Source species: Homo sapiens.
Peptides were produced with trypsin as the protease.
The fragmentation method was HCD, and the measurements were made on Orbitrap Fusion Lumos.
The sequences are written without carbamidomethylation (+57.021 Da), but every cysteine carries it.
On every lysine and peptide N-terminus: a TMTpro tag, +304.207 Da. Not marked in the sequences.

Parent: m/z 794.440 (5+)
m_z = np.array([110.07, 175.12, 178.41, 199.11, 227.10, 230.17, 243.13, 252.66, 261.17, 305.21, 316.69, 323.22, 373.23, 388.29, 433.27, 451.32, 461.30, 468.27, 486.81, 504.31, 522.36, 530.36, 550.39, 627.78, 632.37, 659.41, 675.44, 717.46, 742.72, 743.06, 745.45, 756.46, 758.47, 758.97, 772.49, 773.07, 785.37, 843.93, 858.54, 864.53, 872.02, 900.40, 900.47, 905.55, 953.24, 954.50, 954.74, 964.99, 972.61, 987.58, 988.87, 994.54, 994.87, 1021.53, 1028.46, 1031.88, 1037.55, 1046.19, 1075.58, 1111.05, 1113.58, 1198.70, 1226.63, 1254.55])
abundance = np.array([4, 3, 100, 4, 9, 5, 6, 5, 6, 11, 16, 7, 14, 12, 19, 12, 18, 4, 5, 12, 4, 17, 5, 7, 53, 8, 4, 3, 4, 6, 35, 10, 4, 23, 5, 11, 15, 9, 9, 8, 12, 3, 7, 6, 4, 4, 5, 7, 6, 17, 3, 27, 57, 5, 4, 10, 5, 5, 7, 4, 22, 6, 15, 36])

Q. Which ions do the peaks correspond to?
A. 110.07 -> H immonium; 175.12 -> y1; 199.11 -> internal EP-28; 227.10 -> internal EP; 243.13 -> internal LE; 305.21 -> cleaved tag; 433.27 -> b1; 468.27 -> y4; 504.31 -> b2; 530.36 -> internal PK; 627.78 -> y11^2+; 632.37 -> b3; 659.41 -> internal EPK; 675.44 -> internal EIK; 717.46 -> a4; 742.72 -> y17^3+; 743.06 -> y17^3+ 13C; 745.45 -> b4; 756.46 -> internal EPKP; 758.97 -> b8^2+; 772.49 -> internal LEPK; 785.37 -> y7; 843.93 -> y12^2+; 858.54 -> b5; 872.02 -> b10^2+; 900.40 -> y8; 900.47 -> y13^2+; 905.55 -> b16^3+; 964.99 -> y14^2+; 972.61 -> internal PSLEIK; 987.58 -> b6; 994.54 -> y21^3+; 994.87 -> y21^3+ 13C; 1021.53 -> y15^2+; 1028.46 -> y9; 1037.55 -> y22^3+; 1113.58 -> y17^2+; 1226.63 -> y19^2+; 1254.55 -> y11

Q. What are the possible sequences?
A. QAQILEPKPEPSLEIKPEQDGMEHVGR
Reliability: 99%

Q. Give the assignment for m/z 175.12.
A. Assignment for m/z 175.12: y1, i.e. the last residue (R), charge 1+.

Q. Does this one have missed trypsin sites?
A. No site was missed.